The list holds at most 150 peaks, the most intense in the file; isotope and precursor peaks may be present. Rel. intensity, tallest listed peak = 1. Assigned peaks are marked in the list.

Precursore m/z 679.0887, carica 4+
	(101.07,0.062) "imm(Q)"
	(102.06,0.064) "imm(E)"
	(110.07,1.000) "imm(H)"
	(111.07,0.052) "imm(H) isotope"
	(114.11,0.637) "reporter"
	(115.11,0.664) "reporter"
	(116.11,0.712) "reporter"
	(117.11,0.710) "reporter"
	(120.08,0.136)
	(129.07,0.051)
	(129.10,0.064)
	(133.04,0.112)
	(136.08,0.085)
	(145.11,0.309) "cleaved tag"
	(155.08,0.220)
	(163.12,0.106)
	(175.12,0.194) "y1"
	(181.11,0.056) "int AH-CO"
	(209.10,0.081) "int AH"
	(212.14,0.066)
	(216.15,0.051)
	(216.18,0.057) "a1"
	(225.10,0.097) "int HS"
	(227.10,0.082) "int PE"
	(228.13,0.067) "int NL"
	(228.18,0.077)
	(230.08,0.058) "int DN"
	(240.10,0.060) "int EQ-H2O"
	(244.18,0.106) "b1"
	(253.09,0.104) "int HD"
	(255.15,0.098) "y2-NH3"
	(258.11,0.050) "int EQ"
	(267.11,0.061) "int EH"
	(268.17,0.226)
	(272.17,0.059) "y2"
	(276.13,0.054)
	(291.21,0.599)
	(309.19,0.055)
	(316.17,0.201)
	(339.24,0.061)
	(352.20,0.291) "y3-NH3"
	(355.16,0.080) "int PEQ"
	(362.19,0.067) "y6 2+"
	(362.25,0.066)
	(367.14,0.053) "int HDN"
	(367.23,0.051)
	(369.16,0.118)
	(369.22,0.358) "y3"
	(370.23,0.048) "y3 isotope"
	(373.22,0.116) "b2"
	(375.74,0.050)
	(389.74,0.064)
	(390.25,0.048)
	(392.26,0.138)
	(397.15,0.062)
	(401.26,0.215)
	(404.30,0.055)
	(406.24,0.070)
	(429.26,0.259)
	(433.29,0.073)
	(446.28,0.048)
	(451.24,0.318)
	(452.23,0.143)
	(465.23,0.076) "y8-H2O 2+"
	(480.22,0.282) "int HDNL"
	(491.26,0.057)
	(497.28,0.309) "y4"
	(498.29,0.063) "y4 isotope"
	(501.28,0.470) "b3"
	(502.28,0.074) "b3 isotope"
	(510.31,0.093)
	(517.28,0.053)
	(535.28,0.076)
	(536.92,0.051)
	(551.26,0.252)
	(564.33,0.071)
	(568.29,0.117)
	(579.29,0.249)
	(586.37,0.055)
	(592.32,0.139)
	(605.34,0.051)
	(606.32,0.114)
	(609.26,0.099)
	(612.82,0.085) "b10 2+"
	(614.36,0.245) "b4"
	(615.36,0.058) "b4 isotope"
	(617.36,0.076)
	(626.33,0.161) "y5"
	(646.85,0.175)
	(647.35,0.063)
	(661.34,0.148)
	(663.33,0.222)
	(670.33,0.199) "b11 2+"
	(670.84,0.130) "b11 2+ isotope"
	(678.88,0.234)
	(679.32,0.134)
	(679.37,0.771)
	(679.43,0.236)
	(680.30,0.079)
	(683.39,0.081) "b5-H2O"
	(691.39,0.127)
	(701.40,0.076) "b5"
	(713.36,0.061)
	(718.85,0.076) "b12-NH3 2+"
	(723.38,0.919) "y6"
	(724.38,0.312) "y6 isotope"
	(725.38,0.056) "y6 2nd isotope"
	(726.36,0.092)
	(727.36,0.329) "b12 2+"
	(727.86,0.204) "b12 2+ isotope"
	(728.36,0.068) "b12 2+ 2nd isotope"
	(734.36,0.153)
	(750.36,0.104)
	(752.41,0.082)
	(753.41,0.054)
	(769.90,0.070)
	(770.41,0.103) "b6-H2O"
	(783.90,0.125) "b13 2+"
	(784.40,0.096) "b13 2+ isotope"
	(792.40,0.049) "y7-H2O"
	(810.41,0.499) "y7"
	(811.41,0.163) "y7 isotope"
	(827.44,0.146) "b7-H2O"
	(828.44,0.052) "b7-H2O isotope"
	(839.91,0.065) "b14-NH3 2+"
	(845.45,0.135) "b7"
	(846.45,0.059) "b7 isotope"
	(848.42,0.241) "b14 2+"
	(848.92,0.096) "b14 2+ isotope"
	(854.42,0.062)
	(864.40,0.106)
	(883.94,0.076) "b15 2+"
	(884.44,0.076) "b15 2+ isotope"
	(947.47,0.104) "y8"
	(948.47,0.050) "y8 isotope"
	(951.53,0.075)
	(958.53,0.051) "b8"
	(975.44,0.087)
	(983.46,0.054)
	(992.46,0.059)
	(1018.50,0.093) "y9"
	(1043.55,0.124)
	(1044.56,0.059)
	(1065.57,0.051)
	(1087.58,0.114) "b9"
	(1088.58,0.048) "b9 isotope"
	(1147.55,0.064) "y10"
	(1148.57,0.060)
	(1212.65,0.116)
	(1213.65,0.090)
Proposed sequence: (+144.10)-VEQLSSGLEHDNLEAHSPEQPPR
How sure: almost certain
Elemental formula: C112[13C]3H181N34[15N]O41; Protein: Pyridoxal-dependent decarboxylase domain-containing protein 1 (Pdxdc1, Q99K01); Taxon: Mus musculus; Neutral mass: 2712.326 Da

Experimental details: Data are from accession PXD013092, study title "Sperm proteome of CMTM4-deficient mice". The origin of the sample is Mus musculus. Sample details: material: sperm; itraq mix: Cmtm4 knockout and wild type. For digestion, trypsin was used. The data come from Q Exactive.